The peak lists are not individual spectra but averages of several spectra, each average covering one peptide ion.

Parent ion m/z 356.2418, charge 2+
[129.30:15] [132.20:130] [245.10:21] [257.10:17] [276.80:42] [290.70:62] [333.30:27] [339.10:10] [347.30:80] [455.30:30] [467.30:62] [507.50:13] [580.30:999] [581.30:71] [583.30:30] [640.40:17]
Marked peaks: y1 at 132.20 | y2 at 245.10 | y4 at 455.30 | y5 at 583.30 | y6 at 640.40 | b3 at 257.10 | b5 at 467.30 | b6 at 580.30 | b6++ at 290.70 | p-H2O++ at 347.30 | b6 M+1 at 581.30
Assignment: AGKPLLI, probability 0.99
Chemical formula: C34H62N8O8; Cleavages seen: 5 of 6; Protein's organism: Escherichia coli

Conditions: Sampled organism(s): Escherichia coli. Acquired with CID fragmentation. MS2 resolution: low (0.5 m/z tolerance).